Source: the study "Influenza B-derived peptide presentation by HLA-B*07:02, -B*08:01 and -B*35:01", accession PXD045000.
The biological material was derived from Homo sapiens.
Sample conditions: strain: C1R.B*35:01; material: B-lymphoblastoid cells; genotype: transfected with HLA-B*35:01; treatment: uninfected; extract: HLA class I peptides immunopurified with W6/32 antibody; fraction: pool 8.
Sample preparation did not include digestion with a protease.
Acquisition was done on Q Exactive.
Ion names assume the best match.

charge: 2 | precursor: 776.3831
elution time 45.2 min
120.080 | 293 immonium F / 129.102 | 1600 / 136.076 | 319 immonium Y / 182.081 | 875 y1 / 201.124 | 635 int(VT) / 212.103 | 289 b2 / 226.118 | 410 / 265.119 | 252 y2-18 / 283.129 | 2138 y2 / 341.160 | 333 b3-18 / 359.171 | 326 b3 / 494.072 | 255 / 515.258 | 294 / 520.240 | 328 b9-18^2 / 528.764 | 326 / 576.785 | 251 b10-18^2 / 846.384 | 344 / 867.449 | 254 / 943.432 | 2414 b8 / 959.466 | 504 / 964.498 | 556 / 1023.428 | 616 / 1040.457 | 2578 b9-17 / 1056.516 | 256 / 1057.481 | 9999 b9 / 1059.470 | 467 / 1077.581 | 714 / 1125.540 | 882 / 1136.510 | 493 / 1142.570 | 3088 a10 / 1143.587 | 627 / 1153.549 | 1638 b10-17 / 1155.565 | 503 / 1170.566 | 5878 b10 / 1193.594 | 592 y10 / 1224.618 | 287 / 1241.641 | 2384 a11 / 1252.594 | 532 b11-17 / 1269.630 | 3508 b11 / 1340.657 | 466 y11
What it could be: {"NPFQERGNNIVTY": 0.99}
Mods: none; Monoisotopic mass: 1550.7478 Da; Error: +2.5 ppm; Explained intensity: 81%; Cleavages seen: 7 of 12; From protein: Helicase ARIP4 (RAD54L2, Q9Y4B4); Position in protein: 690-702; Order taken from the database: N1-P2, Q4-N8